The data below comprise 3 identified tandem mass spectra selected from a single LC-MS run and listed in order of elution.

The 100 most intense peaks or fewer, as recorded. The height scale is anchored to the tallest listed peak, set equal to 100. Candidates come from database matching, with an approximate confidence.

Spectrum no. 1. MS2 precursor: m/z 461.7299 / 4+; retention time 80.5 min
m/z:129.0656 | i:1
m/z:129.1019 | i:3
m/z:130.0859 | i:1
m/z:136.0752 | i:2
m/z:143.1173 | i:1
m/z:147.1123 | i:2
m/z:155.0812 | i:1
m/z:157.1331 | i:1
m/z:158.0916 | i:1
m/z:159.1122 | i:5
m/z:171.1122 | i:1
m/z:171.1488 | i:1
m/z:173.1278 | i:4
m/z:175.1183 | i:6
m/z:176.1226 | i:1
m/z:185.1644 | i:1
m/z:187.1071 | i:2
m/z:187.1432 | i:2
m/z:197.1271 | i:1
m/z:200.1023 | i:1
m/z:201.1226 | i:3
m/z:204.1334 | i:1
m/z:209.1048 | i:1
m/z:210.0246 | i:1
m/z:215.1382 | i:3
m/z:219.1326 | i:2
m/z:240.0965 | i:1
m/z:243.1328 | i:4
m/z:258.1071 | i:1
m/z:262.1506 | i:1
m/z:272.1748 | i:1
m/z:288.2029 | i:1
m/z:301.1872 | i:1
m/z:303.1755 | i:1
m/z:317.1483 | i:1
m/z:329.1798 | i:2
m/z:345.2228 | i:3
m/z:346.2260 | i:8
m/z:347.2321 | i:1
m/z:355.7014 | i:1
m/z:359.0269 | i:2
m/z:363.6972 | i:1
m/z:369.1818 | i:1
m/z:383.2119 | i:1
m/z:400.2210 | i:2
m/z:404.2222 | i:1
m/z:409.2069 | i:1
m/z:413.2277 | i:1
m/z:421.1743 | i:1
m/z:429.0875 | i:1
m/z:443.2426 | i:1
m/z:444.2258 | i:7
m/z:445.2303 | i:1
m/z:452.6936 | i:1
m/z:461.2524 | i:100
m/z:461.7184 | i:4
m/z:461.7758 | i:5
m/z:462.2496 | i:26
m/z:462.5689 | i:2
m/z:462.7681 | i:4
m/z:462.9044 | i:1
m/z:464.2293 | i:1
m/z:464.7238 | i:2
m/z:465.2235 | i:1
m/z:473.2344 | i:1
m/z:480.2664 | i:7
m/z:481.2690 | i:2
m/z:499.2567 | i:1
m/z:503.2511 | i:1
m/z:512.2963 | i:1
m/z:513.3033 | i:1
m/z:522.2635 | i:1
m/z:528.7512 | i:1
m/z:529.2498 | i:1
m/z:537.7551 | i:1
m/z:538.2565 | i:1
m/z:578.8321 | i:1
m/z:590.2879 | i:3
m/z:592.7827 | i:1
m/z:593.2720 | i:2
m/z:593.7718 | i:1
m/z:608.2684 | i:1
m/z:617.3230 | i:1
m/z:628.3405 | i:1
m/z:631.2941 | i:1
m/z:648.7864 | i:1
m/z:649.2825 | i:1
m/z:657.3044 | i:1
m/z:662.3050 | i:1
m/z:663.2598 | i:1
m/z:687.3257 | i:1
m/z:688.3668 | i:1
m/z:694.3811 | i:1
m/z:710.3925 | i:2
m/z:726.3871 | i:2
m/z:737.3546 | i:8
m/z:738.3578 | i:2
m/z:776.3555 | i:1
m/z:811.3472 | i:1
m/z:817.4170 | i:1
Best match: TVQALEQEQEAHPAHR 99%
Fragment assignments: y1-NH3 at 158.0916; a2 at 173.1278; y1 at 175.1183; y1 isotope at 176.1226; b2 at 201.1226; a3 at 301.1872; b3 at 329.1798; y3 at 383.2119; b4 at 400.2210; y7++ at 409.2069; y8-H2O++ at 464.2293; y8-NH3++ at 464.7238; y8-NH3++ isotope at 465.2235; y8++ at 473.2344; y4 at 480.2664; y4 isotope at 481.2690; y9-H2O++ at 528.7512; y9-H2O++ isotope at 529.2498; y9++ at 537.7551; y9++ isotope at 538.2565; y10-H2O++ at 592.7827; y10-NH3++ at 593.2720; y10-NH3++ isotope at 593.7718; y5 at 617.3230; y11-H2O++ at 657.3044; y6 at 688.3668; y7 at 817.4170

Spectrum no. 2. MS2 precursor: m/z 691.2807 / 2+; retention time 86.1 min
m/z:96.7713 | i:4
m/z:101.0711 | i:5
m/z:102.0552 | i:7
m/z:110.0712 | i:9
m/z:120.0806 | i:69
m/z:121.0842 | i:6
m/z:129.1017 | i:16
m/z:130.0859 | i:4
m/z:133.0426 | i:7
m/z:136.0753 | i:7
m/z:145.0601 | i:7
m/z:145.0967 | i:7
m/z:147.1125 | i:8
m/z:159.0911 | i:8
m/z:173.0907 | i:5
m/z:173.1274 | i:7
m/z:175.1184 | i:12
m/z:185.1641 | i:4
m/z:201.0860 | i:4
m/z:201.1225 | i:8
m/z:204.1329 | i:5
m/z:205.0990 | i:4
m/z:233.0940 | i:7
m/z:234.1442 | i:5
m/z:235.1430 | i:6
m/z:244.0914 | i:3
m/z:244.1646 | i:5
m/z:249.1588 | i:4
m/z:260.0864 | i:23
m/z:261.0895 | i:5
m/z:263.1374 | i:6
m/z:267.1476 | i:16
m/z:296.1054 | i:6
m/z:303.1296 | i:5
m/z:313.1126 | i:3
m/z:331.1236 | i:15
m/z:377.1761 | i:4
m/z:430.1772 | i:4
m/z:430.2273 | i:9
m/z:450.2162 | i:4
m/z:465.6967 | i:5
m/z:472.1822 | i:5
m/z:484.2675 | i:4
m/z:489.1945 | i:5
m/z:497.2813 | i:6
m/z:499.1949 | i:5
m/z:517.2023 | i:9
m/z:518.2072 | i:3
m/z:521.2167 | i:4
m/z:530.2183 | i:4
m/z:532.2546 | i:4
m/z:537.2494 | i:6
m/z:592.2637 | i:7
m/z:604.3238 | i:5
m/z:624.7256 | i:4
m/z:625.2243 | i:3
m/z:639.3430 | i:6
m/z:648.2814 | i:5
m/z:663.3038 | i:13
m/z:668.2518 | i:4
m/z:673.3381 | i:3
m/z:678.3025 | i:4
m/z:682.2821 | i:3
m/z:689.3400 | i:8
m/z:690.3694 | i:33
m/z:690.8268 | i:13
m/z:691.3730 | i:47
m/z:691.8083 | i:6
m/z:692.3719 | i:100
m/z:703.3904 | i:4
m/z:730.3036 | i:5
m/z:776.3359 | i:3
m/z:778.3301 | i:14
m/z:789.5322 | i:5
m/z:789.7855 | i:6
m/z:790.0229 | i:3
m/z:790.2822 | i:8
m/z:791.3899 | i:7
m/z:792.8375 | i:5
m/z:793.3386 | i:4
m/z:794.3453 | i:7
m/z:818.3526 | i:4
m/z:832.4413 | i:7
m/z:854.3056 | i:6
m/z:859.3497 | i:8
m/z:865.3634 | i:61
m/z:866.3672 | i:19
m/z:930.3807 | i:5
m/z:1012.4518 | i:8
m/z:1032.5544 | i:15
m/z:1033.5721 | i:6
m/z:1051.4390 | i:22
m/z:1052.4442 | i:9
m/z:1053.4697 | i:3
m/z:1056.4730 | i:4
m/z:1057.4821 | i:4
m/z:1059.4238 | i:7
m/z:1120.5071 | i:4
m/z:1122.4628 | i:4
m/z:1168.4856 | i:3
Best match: SGDAWSDASQSDR 99%
Fragment assignments: immonium Q at 101.0711; b2 at 145.0601; immonium W at 159.0911; y1 at 175.1184; b3 at 260.0864; b3 isotope at 261.0895; a4 at 303.1296; b4-H2O at 313.1126; b4 at 331.1236; y3 at 377.1761; b5-H2O at 499.1949; b5 at 517.2023; b5 isotope at 518.2072; y5 at 592.2637; y6 at 663.3038; precursor-H2O++ at 682.2821; y7 at 778.3301; y8 at 865.3634; y8 isotope at 866.3672; y9 at 1051.4390; y9 isotope at 1052.4442
Likely co-fragmented peptide: QDRDSGAEAEFAEQSSESK, charge 3, m/z 690.97; its peaks: y1 at 147.1125; y2 at 234.1442; b2 at 244.0914; y4 at 450.2162; y5 at 537.2494; b7 at 730.3036; y7 at 794.3453; b8 at 859.3497; y9 at 1012.4518; b10 at 1059.4238

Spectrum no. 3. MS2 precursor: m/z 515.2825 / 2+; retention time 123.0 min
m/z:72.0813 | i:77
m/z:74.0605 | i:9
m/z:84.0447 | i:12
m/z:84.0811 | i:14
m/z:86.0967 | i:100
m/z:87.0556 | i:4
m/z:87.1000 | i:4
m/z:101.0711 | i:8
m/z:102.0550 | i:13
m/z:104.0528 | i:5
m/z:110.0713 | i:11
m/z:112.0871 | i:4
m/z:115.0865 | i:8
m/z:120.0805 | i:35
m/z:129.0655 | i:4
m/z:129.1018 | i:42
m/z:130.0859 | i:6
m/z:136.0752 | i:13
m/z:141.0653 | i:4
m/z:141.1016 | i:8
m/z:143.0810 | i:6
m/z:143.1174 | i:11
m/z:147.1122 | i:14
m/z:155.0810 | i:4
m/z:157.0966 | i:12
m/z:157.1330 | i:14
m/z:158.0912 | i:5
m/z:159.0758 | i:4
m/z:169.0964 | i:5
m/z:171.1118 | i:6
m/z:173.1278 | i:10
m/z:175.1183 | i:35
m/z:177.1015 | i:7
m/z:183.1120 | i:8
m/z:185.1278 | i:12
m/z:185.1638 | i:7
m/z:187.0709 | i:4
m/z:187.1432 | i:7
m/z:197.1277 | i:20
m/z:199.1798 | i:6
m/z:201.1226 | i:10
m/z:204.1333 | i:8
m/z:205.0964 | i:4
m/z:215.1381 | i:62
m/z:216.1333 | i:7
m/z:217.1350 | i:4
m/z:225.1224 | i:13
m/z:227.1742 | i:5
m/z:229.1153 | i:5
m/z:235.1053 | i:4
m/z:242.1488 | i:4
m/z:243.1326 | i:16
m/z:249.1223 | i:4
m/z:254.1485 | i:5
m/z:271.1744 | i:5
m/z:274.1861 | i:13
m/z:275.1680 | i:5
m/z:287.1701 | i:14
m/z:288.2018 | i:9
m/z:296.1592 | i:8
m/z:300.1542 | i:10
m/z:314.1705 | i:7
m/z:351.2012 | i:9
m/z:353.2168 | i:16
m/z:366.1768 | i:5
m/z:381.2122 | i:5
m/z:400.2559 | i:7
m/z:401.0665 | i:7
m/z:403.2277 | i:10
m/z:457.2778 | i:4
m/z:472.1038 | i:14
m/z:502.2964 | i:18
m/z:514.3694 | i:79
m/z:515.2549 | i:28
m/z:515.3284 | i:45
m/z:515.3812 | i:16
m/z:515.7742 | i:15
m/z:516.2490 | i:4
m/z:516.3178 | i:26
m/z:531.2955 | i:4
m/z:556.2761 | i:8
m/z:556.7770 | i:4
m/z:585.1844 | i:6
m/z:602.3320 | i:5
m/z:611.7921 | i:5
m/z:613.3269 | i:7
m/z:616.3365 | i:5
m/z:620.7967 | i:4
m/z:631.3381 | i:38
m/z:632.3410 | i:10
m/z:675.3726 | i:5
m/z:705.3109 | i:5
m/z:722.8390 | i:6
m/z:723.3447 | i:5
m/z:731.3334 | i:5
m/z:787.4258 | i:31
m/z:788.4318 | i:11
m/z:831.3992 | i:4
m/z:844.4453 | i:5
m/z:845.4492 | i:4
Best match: ELGVEVEVR 99%
Fragment assignments: immonium V at 72.0813; immonium E-H2O at 84.0447; immonium L/I at 86.0967; immonium L/I isotope at 87.1000; a1 at 102.0550; immonium R-NH3 at 112.0871; internal GV-CO at 129.1018; internal LG-CO at 143.1174; internal GV at 157.0966; y1-NH3 at 158.0912; internal LG at 171.1118; y1 at 175.1183; internal VE-CO at 201.1226; a2 at 215.1381; b2-H2O at 225.1224; internal VE at 229.1153; b2 at 243.1326; y2 at 274.1861; b3 at 300.1542; b4-H2O at 381.2122; y3 at 403.2277; y4 at 502.2964; y5-H2O at 613.3269; y5 at 631.3381; y5 isotope at 632.3410; y7 at 787.4258; y7 isotope at 788.4318

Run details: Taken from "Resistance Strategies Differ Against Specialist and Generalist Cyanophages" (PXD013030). Conditions of this sample: organism: Synechococcus; treatment: cyanophage infection. The proteins were cleaved with trypsin. The mass spectrometer used was Q Exactive, with HCD as the fragmentation method.